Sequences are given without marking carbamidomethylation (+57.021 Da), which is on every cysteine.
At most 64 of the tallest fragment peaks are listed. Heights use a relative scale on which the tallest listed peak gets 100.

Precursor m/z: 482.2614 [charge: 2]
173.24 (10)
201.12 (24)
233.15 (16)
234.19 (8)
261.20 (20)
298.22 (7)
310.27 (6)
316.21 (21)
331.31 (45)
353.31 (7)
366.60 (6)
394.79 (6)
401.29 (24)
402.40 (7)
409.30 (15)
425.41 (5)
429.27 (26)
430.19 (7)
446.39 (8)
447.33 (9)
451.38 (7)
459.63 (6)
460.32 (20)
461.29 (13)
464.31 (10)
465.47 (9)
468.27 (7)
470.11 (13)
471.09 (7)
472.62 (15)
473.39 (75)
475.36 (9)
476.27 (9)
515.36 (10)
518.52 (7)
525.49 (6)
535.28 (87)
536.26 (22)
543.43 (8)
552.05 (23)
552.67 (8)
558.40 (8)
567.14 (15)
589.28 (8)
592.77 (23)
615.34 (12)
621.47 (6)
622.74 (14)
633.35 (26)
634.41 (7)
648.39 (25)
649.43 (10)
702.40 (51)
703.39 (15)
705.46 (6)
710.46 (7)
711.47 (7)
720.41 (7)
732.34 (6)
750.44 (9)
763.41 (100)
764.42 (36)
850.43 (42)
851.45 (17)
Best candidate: ISDLGFPSK
Conf.: almost certain, 99%
PTMs: none
Elemental formula: C44H70N10O14
Matched intensity: 60%
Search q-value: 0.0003
Fragment assignments:
173.24 (10) a2
201.12 (24) b2
233.15 (16) none
234.19 (8) y2
261.20 (20) none
298.22 (7) b3-H2O
310.27 (6) none
316.21 (21) b3
331.31 (45) y3
353.31 (7) none
366.60 (6) none
394.79 (6) none
401.29 (24) a4
402.40 (7) none
409.30 (15) none
425.41 (5) none
429.27 (26) b4
430.19 (7) b4 M+1
446.39 (8) none
447.33 (9) none
451.38 (7) none
459.63 (6) none
460.32 (20) y4-H2O
461.29 (13) none
464.31 (10) none
465.47 (9) none
468.27 (7) b5-H2O
470.11 (13) none
471.09 (7) none
472.62 (15) none
473.39 (75) precursor-H2O²⁺
475.36 (9) none
476.27 (9) none
515.36 (10) none
518.52 (7) none
525.49 (6) none
535.28 (87) y5
536.26 (22) y5 M+1
543.43 (8) none
552.05 (23) none
552.67 (8) none
558.40 (8) none
567.14 (15) none
589.28 (8) none
592.77 (23) none
615.34 (12) b6-H2O
621.47 (6) none
622.74 (14) none
633.35 (26) b6
634.41 (7) b6 M+1
648.39 (25) y6
649.43 (10) y6 M+1
702.40 (51) none
703.39 (15) none
705.46 (6) none
710.46 (7) none
711.47 (7) none
720.41 (7) none
732.34 (6) none
750.44 (9) none
763.41 (100) y7
764.42 (36) y7 M+1
850.43 (42) y8
851.45 (17) y8 M+1

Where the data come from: Sample from Magallana gigas. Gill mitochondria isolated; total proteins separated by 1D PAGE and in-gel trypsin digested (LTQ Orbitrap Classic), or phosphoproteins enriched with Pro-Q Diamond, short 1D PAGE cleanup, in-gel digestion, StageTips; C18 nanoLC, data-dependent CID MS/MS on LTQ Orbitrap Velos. Sample conditions: material: gill mitochondria; extract: phosphoprotein-enriched mitochondrial proteins. Protease used: trypsin. Which fragmentation method? CID. MS2 resolution: low (0.5 m/z tolerance).